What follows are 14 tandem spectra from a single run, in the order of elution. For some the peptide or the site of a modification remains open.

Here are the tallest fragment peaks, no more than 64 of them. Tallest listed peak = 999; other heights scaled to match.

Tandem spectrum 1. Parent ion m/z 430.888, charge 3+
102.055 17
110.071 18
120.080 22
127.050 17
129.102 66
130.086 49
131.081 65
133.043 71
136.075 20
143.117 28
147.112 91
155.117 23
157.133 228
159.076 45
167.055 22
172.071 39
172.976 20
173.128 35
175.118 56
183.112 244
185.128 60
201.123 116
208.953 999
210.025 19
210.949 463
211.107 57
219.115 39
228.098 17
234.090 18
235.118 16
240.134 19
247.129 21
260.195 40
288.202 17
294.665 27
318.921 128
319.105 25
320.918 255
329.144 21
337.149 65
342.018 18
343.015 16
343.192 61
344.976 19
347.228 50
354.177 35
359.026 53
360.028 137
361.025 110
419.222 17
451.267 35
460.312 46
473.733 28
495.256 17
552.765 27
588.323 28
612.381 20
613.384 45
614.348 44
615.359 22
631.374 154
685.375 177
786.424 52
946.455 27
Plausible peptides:
1. ALSAC(+57.02)TPHYIR with an M+2 precursor, probability 98%
Fragment matches: y1 (175.12) | y2 (288.20) | y3 (451.27) | y4 (588.32) | y4++ (294.67) | y5 (685.38) | y6 (786.42) | y7 (946.46) | y7++ (473.73) | y9++ (552.77) | b2 (185.13) | a2 (157.13) | imm(H) (110.07) | imm(C(cam)) (133.04) | imm(Y) (136.08)

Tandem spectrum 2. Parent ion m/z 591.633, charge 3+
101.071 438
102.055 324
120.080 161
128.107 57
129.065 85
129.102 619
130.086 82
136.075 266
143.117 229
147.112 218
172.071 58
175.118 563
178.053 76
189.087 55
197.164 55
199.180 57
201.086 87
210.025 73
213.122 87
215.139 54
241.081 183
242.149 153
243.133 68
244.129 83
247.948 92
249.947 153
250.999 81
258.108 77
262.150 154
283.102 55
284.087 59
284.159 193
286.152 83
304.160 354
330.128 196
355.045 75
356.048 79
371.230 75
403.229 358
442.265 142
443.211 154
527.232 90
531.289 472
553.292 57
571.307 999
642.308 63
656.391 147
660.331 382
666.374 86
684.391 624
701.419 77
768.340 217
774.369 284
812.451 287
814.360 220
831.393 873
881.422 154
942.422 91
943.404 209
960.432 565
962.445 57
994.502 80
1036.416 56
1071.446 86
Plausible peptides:
1. KIEAEIQEGNEQVER with an M+1 precursor, probability 99%
Fragment matches: y1 (175.12) | y2 (304.16) | y3 (403.23) | y4 (531.29) | y5 (660.33) | y6 (774.37) | y7 (831.39) | y8 (960.43) | b3 (371.23) | b4 (442.27) | b5 (571.31) | b6 (684.39) | b7 (812.45) | y2-H2O (286.15) | y7-NH3 (814.36) | y8-H2O (942.42) | y8-NH3 (943.40) | b4-NH3++ (213.12) | b5-H2O (553.29) | b6-H2O (666.37) | int. GN (172.07) | int. EA (201.09) | int. IE-CO (215.14) | int. IQ (242.15) | int. IE (243.13) | int. QE (258.11) | int. EAE (330.13) | int. IEAE (443.21) | imm(Q) (101.07) | imm(E) (102.06)

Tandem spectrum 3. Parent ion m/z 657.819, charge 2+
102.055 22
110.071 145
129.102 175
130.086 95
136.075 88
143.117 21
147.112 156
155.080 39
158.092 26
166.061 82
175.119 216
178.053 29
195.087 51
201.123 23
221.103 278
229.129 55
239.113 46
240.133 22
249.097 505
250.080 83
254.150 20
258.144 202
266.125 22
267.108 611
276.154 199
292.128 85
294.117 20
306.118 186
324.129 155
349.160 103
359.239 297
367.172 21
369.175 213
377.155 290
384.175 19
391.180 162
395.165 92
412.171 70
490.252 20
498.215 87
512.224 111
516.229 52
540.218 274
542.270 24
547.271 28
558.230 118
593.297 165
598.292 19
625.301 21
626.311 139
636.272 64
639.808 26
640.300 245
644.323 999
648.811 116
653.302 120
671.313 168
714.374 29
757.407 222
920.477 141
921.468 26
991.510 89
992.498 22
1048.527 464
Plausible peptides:
1. Q(+0.98)HGAYLPGVDEK, probability 99%
Fragment matches: y1 (147.11) | y2 (276.15) | y3 (391.18) | y4 (490.25) | y5 (547.27) | y6 (644.32) | y7 (757.41) | y8 (920.48) | y9 (991.51) | y10 (1048.53) | y11++ (593.30) | b2 (267.11) | b3 (324.13) | b4 (395.17) | b5 (558.23) | b6 (671.31) | y1-H2O (129.10) | y1-NH3 (130.09) | y2-H2O (258.14) | y6-H2O (626.31) | b2-H2O (249.10) | b2-NH3 (250.08) | b3-H2O (306.12) | b4-H2O (377.16) | b5-H2O (540.22) | b6-H2O (653.30) | a1 (102.06) | a2 (239.11) | a4 (367.17) | precursor-H2O++ (648.81) | int. PG (155.08) | int. HG (195.09) | int. PGV (254.15) | int. HGA (266.13) | int. GAY (292.13) | int. PGVD (369.18) | int. PGVDE (498.22) | imm(H) (110.07) | imm(Y) (136.08)

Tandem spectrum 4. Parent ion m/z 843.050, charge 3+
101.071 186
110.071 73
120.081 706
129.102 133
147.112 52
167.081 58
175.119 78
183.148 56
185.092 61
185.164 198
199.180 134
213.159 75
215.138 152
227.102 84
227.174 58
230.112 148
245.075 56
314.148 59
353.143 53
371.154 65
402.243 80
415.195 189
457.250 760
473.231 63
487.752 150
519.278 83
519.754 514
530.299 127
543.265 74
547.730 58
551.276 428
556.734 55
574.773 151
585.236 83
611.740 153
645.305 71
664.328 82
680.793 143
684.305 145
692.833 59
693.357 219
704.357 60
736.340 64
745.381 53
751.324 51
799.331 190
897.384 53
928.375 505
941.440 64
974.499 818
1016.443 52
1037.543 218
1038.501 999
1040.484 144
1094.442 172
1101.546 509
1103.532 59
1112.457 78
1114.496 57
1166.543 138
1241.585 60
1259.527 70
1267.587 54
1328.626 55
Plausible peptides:
1. FGHNEVDEPSFTQPTM(+15.99)YQNIR with an M+1 precursor, probability 99%
Fragment matches: y1 (175.12) | y3 (402.24) | y4 (530.30) | y5 (693.36) | y7 (941.44) | y8 (1038.50) | y8++ (519.75) | y9 (1166.54) | y10 (1267.59) | b5 (585.24) | b6 (684.31) | b7 (799.33) | b8 (928.38) | b10 (1112.46) | b10++ (556.73) | b11 (1259.53) | b12++ (680.79) | y8-CH4SO (974.50) | y8-CH4SO++ (487.75) | y9-H2O++ (574.77) | b10-H2O (1094.44) | b10-H2O++ (547.73) | int. PS-H2O (167.08) | int. PS (185.09) | int. EP (227.10) | int. TQ (230.11) | int. DE (245.08) | imm(Q) (101.07) | imm(H) (110.07) | imm(F) (120.08)

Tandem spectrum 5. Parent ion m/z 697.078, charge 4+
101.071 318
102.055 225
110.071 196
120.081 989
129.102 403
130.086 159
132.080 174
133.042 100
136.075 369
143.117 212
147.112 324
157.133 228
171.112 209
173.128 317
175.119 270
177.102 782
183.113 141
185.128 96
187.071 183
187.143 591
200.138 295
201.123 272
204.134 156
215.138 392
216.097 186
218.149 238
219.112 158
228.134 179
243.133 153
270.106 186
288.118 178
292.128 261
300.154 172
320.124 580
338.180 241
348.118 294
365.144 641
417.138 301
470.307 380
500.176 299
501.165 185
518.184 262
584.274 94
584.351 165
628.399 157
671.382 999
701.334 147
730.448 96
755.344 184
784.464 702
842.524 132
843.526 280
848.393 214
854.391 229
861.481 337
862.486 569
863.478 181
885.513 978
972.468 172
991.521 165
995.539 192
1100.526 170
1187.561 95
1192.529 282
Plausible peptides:
1. TVHFQSFTEPTAFVSEQTYHNDAK with an M+1 precursor, probability 90%
Fragment matches: y1 (147.11) | y2 (218.15) | y5 (584.27) | y7 (848.39) | y10 (1192.53) | y13++ (755.34) | y15++ (854.39) | b2 (201.12) | b3 (338.18) | b4++ (243.13) | y1-H2O (129.10) | y1-NH3 (130.09) | y2-H2O (200.14) | b2-H2O (183.11) | a2 (173.13) | imm(Q) (101.07) | imm(E) (102.06) | imm(H) (110.07) | imm(F) (120.08) | imm(Y) (136.08)

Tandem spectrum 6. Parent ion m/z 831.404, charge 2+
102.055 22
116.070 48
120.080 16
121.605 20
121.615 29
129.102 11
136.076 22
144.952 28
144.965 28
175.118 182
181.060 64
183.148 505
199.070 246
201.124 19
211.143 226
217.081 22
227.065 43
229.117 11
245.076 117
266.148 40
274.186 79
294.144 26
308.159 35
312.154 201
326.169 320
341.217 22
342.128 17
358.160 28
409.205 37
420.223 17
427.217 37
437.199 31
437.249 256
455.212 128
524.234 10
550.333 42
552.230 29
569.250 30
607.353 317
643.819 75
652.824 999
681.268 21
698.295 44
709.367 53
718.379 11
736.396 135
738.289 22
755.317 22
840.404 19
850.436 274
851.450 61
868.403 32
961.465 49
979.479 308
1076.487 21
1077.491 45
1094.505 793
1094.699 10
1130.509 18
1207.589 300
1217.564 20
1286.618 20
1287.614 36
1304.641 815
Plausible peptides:
1. (+27.99)-ESIPLDENEGIYVR, probability 60%
2. ES(+27.99)IPLDENEGIYVR, probability 30%
Fragment matches (first sequence): y1 (175.12) | y2 (274.19) | y3 (437.25) | y4 (550.33) | y5 (607.35) | y6 (736.40) | y7 (850.44) | y8 (979.48) | y9 (1094.51) | y10 (1207.59) | y11 (1304.64) | y11++ (652.82) | y12++ (709.37) | b2 (245.08) | b3 (358.16) | b4 (455.21) | y3-NH3 (420.22) | y6-H2O (718.38) | y8-H2O (961.47) | y9-H2O (1076.49) | y11-NH3 (1287.61) | y11-H2O++ (643.82) | b2-H2O (227.07) | b4-H2O (437.20) | a2 (217.08) | a4 (427.22) | int. IP-CO (183.15) | int. SI (201.12) | int. IP (211.14) | int. LD (229.12) | int. PLD (326.17) | int. PLDEN (569.25) | int. PLDENE (698.30) | imm(E) (102.06) | imm(Y) (136.08)

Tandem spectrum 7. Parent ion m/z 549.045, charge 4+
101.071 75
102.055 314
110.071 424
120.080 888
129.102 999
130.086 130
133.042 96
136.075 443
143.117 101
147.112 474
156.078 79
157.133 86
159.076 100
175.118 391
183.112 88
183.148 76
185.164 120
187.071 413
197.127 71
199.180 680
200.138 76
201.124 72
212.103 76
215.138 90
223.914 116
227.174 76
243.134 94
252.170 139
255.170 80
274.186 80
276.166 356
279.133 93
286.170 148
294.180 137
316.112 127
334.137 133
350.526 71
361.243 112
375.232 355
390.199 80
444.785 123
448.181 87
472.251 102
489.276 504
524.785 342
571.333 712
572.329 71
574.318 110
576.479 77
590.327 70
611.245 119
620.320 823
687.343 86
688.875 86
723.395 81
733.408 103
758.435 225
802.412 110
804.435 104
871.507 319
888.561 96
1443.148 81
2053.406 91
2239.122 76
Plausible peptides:
1. (+27.99)-IKPFHFIHVLDNNTNVTR, probability 35%
2. anything else, probability 65%
Fragment matches: y1 (175.12) | y2 (276.17) | y3 (375.23) | y4 (489.28) | y5 (590.33) | b8++ (524.79) | b9++ (574.32) | b13++ (802.41) | y4-NH3 (472.25) | y6-NH3 (687.34) | b2-H2O (252.17) | imm(H) (110.07) | imm(F) (120.08)

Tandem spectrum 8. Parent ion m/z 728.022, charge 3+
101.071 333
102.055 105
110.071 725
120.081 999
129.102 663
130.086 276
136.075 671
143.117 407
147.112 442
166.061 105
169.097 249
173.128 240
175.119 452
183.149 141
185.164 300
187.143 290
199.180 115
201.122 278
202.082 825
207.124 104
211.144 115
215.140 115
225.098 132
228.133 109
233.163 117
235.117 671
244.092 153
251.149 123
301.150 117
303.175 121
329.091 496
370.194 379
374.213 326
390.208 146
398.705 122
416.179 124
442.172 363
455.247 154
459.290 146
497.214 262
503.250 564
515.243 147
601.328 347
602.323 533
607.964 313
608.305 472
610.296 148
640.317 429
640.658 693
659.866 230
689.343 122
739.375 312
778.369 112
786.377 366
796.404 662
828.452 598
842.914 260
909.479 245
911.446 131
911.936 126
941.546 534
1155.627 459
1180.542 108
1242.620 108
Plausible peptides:
1. DFPHLNSFAQDLGHVEAAGR with an M+1 precursor, probability 99%
Fragment matches: y1 (175.12) | y3 (303.18) | y4 (374.21) | y5 (503.25) | y6 (602.32) | y7 (739.38) | y7++ (370.19) | y8 (796.40) | y8++ (398.71) | y9 (909.48) | y9++ (455.25) | y15++ (786.38) | y16++ (842.91) | y17++ (911.45) | y17+++ (607.96) | y18+++ (640.32) | y19+++ (689.34) | b4 (497.21) | b5 (610.30) | b9++ (515.24) | imm(Q) (101.07) | imm(E) (102.06) | imm(H) (110.07) | imm(F) (120.08) | y18+++ isotope (640.66)

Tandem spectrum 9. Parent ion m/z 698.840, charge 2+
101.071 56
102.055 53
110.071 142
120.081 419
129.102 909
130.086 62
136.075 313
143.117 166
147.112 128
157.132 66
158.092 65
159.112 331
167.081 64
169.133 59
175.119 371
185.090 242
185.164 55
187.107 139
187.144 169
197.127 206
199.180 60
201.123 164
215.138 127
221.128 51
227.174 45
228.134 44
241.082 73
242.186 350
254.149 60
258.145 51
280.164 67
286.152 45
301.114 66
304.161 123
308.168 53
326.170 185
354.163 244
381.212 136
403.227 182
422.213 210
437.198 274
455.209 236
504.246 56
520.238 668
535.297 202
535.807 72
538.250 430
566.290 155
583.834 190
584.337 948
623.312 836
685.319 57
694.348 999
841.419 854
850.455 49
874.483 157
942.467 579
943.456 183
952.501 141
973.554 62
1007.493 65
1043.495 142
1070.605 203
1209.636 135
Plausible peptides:
1. EE(-18.01)LTTFAGYVER, probability 40%
2. E(-18.01)ELTTFAGYVER, probability 40%
3. EELT(-18.01)TFAGYVER, probability 10%
Fragment matches (first sequence): y1 (175.12) | y2 (304.16) | y3 (403.23) | y4 (566.29) | y5 (623.31) | y6 (694.35) | y7 (841.42) | y8 (942.47) | y9 (1043.50) | b2 (241.08) | b3 (354.16) | b4 (455.21) | y1-NH3 (158.09) | y2-H2O (286.15) | b4-H2O (437.20) | b5-H2O (538.25) | b6-H2O (685.32) | a1 (102.06) | a3 (326.17) | int. LT-CO (187.14) | int. LT-H2O (197.13) | int. LT (215.14) | imm(F) (120.08) | imm(Y) (136.08)

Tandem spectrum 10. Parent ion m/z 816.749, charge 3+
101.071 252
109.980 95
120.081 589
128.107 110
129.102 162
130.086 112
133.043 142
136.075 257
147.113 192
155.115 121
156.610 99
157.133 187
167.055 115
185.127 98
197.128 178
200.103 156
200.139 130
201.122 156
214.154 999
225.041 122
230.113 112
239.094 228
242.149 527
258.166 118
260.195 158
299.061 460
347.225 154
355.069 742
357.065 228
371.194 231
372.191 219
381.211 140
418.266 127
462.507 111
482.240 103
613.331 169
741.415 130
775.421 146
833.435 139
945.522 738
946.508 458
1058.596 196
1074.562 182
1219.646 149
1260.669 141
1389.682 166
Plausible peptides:
1. GAATQALQNM(+15.99)NIC(+57.02)LGLDELASIK with an M+1 precursor, probability 90%
Fragment matches: y1 (147.11) | y2 (260.20) | y3 (347.23) | y4 (418.27) | y7 (775.42) | y9 (945.52) | y10 (1058.60) | b3 (200.10) | b7 (613.33) | y1-H2O (129.10) | y1-NH3 (130.09) | y4-NH3++ (201.12) | b6-H2O (482.24) | a2 (101.07) | imm(C(cam)) (133.04)

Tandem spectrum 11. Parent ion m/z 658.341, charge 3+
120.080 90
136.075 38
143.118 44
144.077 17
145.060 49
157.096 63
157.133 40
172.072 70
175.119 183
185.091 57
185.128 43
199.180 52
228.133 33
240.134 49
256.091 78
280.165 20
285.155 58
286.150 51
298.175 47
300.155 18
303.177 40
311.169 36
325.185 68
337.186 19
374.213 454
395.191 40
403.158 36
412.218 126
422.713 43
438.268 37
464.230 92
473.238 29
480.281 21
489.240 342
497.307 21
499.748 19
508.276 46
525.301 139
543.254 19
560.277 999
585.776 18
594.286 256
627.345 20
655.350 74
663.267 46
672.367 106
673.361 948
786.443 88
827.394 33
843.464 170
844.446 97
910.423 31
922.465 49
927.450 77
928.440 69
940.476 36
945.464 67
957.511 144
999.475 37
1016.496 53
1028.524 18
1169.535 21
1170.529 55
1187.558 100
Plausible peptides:
1. SPLNLFD(+57.02)TANGLIADAQR, probability 75%
2. anything else, probability 25%
Fragment matches: y1 (175.12) | y2 (303.18) | y3 (374.21) | y4 (489.24) | y5 (560.28) | y6 (673.36) | y6++ (337.19) | y7 (786.44) | y8 (843.46) | y9 (957.51) | b2 (185.09) | b3 (298.18) | b4 (412.22) | b5 (525.30) | b6 (672.37) | b8 (945.46) | b9 (1016.50) | b11 (1187.56) | y2-NH3 (286.15) | y5-NH3 (543.25) | y9-NH3 (940.48) | b3-H2O (280.17) | b4-NH3 (395.19) | b5-NH3 (508.28) | b7-NH3 (827.39) | b8-H2O (927.45) | b8-NH3 (928.44) | b9-NH3 (999.48) | b11-NH3 (1170.53) | a2 (157.10) | a5 (497.31) | int. NG-CO (144.08) | int. IA-CO (157.13) | int. NG (172.07) | int. IA (185.13) | int. LN (228.13) | int. NGL (285.16) | int. IAD (300.16) | int. PLN (325.19) | int. PLNL (438.27) | imm(F) (120.08)

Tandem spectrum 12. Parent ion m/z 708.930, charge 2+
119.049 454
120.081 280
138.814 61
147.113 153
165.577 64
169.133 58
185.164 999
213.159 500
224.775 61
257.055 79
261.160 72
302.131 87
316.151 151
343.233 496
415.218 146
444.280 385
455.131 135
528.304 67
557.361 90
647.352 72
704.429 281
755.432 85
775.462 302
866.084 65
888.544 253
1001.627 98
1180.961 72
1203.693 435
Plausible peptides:
1. IVSDILAFLTPVK with an M+1 precursor, probability 99%
Fragment matches: y1 (147.11) | y3 (343.23) | y4 (444.28) | y5 (557.36) | y6 (704.43) | y7 (775.46) | y8 (888.54) | y9 (1001.63) | y11 (1203.69) | b2 (213.16) | b4 (415.22) | b5 (528.30) | a2 (185.16) | int. FL (261.16) | int. VSD (302.13) | int. SDI (316.15) | imm(F) (120.08)

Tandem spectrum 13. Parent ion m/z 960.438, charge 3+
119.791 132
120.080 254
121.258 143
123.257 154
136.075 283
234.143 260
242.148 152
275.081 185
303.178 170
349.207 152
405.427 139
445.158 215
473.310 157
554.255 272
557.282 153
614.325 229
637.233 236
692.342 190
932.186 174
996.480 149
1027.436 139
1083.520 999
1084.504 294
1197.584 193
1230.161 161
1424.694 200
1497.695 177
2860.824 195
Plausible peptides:
1. AQC(+57.02)NYYDTPVNQDLIDYLEETVSK with an M+1 precursor, probability 40%
2. AQC(+57.02)NYYDTPVN(+0.98)QDLIDYLEETVSK, probability 15%
3. anything else, probability 45%
Fragment matches (first sequence): y2 (234.14) | y6 (692.34) | y9 (1083.52) | y12 (1424.69) | b5 (637.23) | int. PVNQD (554.26) | imm(Y) (136.08)

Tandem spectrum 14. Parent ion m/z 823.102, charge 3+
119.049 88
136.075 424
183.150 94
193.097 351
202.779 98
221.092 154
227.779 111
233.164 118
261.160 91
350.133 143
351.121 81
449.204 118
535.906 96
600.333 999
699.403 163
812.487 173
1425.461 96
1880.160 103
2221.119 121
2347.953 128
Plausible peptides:
1. GYEVLFLVDPIDEYLVPQLDK with an M+2 precursor, probability 90%
Fragment matches: y5 (600.33) | y6 (699.40) | y7 (812.49) | b2 (221.09) | b3 (350.13) | b4 (449.20) | a2 (193.10) | int. LF-CO (233.16) | int. LF (261.16) | imm(Y) (136.08)

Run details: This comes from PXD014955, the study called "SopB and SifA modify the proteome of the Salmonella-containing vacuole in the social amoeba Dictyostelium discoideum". Species listed for the study: Dictyostelium discoideum and Salmonella enterica subsp. enterica serovar Typhimurium str. 14028S. The study asks how the Salmonella Typhimurium effectors SopB and SifA remodel the Salmonella-containing vacuole in the amoeba Dictyostelium discoideum. Fractions enriched in the vacuoles were isolated from amoebae infected with wild-type, sopB or sifA bacteria and analysed by gel-fractionated shotgun proteomics. Sample conditions: fraction: gel slice 3. The peptides result from digestion with trypsin. Precursors were fragmented using HCD; instrument: Q Exactive.